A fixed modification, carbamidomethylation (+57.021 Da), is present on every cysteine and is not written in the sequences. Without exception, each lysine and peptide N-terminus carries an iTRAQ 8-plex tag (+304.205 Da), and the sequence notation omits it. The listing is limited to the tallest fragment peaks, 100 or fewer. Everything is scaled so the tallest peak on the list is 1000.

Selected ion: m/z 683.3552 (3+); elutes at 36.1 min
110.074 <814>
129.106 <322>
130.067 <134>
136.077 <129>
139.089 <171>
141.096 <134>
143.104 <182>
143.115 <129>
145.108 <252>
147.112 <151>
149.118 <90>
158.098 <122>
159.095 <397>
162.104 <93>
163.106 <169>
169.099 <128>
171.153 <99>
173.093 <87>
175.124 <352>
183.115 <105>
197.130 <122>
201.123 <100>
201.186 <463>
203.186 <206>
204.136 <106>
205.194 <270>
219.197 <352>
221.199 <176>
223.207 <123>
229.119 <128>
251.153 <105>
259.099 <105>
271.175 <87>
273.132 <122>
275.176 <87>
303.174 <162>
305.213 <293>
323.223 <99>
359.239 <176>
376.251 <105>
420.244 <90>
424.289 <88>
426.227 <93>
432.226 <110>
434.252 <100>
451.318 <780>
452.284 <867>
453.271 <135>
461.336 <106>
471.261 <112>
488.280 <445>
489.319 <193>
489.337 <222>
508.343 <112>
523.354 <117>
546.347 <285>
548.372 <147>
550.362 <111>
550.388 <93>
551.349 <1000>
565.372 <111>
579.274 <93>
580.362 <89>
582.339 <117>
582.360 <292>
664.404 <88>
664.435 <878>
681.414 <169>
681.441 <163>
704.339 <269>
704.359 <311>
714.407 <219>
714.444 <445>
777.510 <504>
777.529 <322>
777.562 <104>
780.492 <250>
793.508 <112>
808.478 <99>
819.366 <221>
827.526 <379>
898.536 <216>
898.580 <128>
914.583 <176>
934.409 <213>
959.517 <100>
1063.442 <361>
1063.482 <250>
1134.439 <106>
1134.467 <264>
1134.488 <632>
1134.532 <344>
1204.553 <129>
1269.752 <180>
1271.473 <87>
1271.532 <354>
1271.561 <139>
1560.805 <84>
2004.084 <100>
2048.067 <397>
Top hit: FVILHAEDDTDEALR
ID confidence: 0.99
Mods: only the fixed ones; Monoisotopic mass: 2047.0529 Da; Precursor error: -4.4 ppm; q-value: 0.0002; Observed mass: 2047.044 Da; Residues whose order the peaks leave open: T10-D11, A13-R15
Marked peaks: 551.349 b2, 664.435 b3, 452.284 b1, 110.074 imm(H), 1134.488 y10, 777.510 b4, 488.280 y4, 2048.067 p, 1063.442 y9, 704.359 y6, 305.213 cleaved tag, 934.409 y8, 359.239 y3, 914.583 b5, 1271.561 y11, 523.354 a2, 471.261 y4-NH3, 424.289 a1, 271.175 y2-NH3, 1560.805 b11

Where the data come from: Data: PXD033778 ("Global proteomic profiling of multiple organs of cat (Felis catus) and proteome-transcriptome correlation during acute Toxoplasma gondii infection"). Taxonomy: Felis catus. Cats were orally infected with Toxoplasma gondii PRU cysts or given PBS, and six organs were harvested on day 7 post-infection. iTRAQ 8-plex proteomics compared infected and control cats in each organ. Experimental condition: time: 7 days post-infection. Peptides were produced with trypsin as the protease. Mass spectrometer used: TripleTOF 5600.